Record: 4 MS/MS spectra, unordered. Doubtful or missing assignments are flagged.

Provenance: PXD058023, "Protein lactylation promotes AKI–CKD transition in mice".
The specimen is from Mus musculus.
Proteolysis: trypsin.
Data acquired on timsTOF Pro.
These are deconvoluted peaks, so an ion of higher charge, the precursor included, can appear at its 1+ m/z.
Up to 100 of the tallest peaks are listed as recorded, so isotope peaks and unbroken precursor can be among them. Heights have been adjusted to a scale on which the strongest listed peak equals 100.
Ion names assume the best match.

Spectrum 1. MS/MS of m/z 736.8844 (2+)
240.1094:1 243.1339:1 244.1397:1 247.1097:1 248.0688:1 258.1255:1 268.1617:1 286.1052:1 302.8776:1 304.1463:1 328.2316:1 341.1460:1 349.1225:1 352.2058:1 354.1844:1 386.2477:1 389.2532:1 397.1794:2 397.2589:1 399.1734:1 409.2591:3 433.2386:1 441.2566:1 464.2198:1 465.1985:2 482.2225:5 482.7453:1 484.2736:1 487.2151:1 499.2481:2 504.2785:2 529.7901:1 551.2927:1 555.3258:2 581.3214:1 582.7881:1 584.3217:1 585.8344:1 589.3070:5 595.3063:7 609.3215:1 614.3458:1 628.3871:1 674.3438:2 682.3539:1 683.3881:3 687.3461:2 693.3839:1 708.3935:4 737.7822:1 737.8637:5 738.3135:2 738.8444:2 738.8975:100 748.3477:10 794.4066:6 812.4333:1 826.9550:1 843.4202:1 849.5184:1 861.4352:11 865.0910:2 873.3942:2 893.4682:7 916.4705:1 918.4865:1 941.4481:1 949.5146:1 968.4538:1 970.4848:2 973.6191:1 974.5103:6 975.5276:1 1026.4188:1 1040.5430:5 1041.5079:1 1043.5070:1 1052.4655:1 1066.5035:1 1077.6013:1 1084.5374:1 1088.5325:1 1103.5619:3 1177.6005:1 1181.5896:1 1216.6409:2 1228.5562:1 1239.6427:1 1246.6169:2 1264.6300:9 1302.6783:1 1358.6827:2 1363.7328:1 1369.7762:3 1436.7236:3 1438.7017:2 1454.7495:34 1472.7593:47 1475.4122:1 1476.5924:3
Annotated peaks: y2 +K(+86.04)R = 389.25, y3 +D = 504.28, y5 +ED = 748.35, y6 +L = 861.44, y7 +L = 974.51, y8 +E = 1103.56, y9 +L = 1216.64, b4 = 499.25, b9 = 1084.54, y6-H2O = 843.42, b4-NH3 = 482.22, b5-NH3 = 595.31, b6-NH3 = 708.39, b9-H2O = 1066.50, p = 1472.76
Proposed peptides:
#1 QQLELLEDDK(+86.04)R, 90%
Share of listed intensity explained: 28%

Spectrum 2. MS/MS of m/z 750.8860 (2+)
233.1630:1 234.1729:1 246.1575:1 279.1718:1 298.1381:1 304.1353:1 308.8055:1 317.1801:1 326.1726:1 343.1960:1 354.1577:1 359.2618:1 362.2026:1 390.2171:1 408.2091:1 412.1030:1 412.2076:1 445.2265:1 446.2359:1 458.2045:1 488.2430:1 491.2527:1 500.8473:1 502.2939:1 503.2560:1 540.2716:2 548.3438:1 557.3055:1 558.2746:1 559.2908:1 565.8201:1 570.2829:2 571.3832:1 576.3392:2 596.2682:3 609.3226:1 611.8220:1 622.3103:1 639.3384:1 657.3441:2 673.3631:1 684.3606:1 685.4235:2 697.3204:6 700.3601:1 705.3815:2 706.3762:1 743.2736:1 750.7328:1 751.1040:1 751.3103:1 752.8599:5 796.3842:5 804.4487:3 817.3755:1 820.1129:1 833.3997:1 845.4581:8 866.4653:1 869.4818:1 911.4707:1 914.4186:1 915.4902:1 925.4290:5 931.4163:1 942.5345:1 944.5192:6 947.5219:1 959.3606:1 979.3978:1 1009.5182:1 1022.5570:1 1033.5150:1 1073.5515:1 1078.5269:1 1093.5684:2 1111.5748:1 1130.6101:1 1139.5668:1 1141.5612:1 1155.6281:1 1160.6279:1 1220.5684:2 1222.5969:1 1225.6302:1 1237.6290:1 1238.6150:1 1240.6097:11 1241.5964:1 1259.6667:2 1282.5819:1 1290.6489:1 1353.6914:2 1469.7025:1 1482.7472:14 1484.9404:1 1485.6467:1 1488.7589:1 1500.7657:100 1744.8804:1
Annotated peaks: y4 = 408.21, y6 +GM = 596.27, y7 +T = 697.32, y8 +V = 796.38, y9 +E = 925.43, y10 +K(+86.04) = 1139.57, y10^2 = 570.28, y11 +T = 1240.61, y12 +L = 1353.69, b3 +FLT = 362.20, b4 +K(+86.04) = 576.34, b5 +E = 705.38, b6 +V = 804.45, b9 +TGM = 1093.57, y11-H2O = 1222.60, b8-H2O = 944.52, a2 = 233.16, a4 = 548.34, p = 1500.77, int TK(+86.04)E = 445.23
Proposed peptides:
#1 FLTK(+86.04)EVTGMSSSK, 90%
Share of listed intensity explained: 65%

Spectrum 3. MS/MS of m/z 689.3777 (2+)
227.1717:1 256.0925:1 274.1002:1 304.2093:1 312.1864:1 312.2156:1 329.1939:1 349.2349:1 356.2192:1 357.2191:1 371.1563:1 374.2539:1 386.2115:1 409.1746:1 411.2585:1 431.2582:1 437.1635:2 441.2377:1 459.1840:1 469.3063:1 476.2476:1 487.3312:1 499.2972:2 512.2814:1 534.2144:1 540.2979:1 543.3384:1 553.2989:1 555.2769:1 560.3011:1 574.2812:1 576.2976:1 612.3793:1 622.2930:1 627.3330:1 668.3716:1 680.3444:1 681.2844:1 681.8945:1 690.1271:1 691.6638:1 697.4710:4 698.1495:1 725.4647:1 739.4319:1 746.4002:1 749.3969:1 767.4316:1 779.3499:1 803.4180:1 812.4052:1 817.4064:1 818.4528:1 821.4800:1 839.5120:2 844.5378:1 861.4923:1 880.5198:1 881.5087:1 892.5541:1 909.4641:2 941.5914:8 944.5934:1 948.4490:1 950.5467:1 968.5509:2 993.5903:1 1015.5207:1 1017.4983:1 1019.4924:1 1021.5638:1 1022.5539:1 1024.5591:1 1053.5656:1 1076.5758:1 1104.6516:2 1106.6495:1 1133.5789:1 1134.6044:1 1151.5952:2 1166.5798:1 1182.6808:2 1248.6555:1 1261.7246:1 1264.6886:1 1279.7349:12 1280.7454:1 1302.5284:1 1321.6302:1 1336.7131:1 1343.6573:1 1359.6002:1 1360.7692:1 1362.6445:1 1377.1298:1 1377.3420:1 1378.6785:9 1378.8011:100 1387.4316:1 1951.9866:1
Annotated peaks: y5 = 431.26, y6 +E = 560.30, y7 +K(+58.01) = 746.40, y8 +Y = 909.46, y9 +L = 1022.55, y10 +E = 1151.60, y10^2 = 576.30, y11 +I = 1264.69, b2 +LI = 227.17, b3 +E = 356.22, b4 +L = 469.31, b6 +YK(+58.01) = 818.45, y10-H2O = 1133.58
Proposed peptides:
#1 LIELYK(+58.01)EAGVGK, 35%

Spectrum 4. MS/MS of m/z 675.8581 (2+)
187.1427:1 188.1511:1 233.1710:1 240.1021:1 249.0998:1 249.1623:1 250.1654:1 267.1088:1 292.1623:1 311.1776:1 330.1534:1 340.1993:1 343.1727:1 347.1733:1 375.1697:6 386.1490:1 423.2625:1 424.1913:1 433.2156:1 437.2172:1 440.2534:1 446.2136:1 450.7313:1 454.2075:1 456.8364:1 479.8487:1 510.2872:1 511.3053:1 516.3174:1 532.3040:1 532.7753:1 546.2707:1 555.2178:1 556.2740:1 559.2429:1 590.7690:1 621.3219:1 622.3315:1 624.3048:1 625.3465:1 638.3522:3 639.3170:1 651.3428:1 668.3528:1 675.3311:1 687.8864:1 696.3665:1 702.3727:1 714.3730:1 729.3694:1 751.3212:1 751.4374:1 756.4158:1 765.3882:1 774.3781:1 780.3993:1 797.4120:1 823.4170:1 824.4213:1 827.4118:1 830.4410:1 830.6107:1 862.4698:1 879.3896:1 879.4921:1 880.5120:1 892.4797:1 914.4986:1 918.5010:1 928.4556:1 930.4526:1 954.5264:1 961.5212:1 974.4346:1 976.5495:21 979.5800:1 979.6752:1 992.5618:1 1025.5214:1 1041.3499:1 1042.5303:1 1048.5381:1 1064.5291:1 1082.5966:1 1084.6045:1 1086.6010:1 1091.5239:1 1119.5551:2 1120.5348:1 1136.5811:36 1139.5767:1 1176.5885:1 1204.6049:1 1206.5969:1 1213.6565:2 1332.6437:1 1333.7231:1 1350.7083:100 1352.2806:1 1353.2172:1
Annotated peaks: y3 +YLK = 423.26, y6 +K(+86.04)NY = 914.50, y8 +GL = 1084.60, y9 +E = 1213.66, b2 +HE = 267.11, b4 +GL = 437.22, b5 +K(+86.04) = 651.34, b6 +N = 765.39, b7 +Y = 928.46, b8 +Y = 1091.52, b9 +L = 1204.60, b2-H2O = 249.10, p = 1350.71
Proposed peptides:
#1 HEGLK(+86.04)NYYLK, 35%